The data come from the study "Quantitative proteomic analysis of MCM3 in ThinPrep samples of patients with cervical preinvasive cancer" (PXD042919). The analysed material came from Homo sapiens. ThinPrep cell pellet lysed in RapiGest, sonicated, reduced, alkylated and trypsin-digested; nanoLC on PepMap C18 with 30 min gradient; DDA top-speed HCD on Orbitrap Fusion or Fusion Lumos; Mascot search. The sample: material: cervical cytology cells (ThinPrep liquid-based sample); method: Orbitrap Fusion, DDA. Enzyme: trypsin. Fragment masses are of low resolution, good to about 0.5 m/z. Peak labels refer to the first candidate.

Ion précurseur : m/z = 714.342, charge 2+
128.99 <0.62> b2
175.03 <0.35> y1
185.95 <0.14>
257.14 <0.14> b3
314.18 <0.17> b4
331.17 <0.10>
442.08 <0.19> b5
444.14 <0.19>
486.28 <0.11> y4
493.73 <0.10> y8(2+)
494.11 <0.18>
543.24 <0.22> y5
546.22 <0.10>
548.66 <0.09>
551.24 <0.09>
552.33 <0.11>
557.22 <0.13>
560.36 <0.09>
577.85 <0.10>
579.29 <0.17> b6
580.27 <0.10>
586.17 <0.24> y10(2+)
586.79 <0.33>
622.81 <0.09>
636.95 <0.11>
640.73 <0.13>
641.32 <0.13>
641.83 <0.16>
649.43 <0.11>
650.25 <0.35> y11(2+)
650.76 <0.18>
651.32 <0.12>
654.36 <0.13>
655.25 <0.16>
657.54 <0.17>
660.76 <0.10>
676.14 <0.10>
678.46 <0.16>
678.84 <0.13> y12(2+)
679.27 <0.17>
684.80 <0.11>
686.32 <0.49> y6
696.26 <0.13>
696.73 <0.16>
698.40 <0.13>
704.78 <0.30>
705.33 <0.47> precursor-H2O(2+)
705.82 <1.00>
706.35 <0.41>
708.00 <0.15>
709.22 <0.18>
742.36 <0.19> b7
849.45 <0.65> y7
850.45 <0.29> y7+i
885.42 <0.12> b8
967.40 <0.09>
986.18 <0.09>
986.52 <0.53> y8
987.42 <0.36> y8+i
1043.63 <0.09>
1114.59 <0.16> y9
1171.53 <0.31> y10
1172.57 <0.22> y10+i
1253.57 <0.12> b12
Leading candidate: AGKGQHYE(+14.02)GSSHR 0.90
Calculated monoisotopic mass: 1426.6702 Da
Bonds covered: 10 of 12
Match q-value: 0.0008
Protein: Cornulin (CRNN, Q9UBG3)
Residues the ladder does not order: S10-H12